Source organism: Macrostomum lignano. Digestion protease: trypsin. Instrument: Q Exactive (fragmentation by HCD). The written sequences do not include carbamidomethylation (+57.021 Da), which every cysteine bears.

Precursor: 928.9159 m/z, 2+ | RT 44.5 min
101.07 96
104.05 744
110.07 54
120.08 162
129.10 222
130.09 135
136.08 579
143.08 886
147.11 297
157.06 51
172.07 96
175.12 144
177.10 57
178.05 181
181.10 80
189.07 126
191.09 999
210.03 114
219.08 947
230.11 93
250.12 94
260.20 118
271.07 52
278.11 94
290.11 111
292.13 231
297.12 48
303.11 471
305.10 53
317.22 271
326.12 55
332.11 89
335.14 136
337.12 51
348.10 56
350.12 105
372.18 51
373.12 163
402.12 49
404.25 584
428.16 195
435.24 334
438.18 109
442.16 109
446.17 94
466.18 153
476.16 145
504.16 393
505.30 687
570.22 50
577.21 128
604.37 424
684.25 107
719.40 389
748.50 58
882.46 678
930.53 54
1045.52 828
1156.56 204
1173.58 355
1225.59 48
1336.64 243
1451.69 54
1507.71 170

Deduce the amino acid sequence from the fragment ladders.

The precursor at m/z 928.9159 with charge 2+ has a neutral mass of 1855.817 Da.

y series from the C-terminal end, starting value H2O + H+ (19.018):
y1 147.11: +128.09 = K
y2 260.20: +113.09 = L/I
y3 317.22: +57.02 = G
y4 404.25: +87.03 = S
y5 505.30: +101.05 = T
y6 604.37: +99.07 = V
y7 719.40: +115.03 = a mass that would fit D
y8 882.46: +163.06 = Y
y9 1045.52: +163.06 = Y
y10 1173.58: +128.06 = Q
y11 1336.64: +163.06 = Y
y13 1507.71: +171.07 = possibly G + N (order not shown)
Subtracting the last y ion from MH+: 349.11 = an unassigned stretch

b series from the N-terminal end, starting value H+ (1.007):
b2 219.08: +218.07 = possibly A + M(+15.99), or M + S (order not shown)
b3 350.12: +131.04 = M
b 684.25: +334.13 = an unassigned stretch

Result: <gap 218.07>M<gap 171.07>YQYY<gap 115.03>VTSGLK, incomplete where a mass is shown. Any L could be I.

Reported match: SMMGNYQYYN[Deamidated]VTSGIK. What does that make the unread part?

- SM: calculated 218.073, observed 218.07
- GN: calculated 171.064, observed 171.07
- N[Deamidated]: calculated 115.027, observed 115.03
Peptide mass: 1855.812 Da (calculated).

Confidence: firm, 99%
Assignments: 191.09 = a2 | 219.08 = b2 | 1045.52 = y9 | 104.05 = immonium M | 505.30 = y5 | 882.46 = y8 | 404.25 = y4 | 136.08 = immonium Y | 303.11 = MGN internal | 604.37 = y6 | 504.16 = b5-NH3 | 719.40 = y7 | 1173.58 = y10 | 147.11 = y1 | 317.22 = y3 | 1336.64 = y11 | 292.13 = YQ internal | 129.10 = y1-H2O | 1156.56 = y10-NH3 | 1507.71 = y13 | 466.18 = MGNY internal | 335.14 = GNY internal | 130.09 = y1-NH3 | 189.07 = MG internal | 260.20 = y2 | 442.16 = YYN[Deamidated] internal | 684.25 = b6 | 350.12 = b3 | 172.07 = GN internal | 101.07 = immonium Q | 278.11 = NY internal | 250.12 = NY-CO internal | 332.11 = b3-H2O | 570.22 = QYYN[Deamidated] internal